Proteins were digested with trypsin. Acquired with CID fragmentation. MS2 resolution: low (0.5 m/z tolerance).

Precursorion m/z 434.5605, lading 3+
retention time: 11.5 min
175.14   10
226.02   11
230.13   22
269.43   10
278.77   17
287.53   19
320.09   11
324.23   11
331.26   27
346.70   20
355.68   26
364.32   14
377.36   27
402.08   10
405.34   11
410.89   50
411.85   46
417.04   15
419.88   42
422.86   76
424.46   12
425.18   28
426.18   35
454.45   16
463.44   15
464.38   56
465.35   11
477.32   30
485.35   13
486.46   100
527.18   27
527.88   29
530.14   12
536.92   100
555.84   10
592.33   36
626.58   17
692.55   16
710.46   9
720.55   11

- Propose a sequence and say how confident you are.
  TKTPGPGAQSAMR (prob. 99%)

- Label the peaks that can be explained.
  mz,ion
175.14,y1
230.13,b2
320.09,b7^2+
331.26,b3
355.68,b8^2+
377.36,y3
410.89,b9-H2O^2+
419.88,b9^2+
454.45,b10-H2O^2+
463.44,b10^2+
464.38,y4
465.35,y4 iso1
485.35,b5
486.46,y10^2+
536.92,y11^2+
592.33,y5
710.46,b8
720.55,y7

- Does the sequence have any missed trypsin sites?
  No cut occurred after K2, so the count is 1.

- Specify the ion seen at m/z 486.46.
  m/z 486.46 is labelled y10^2+, which refers to the last 10 residues (PGPGAQSAMR), charge 2+.

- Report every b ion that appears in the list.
  b2, b3, b5, b7, b8, b9 and b10.

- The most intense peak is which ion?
  m/z 486.46 corresponds to y10^2+, i.e. the last 10 residues (PGPGAQSAMR), charge 2+.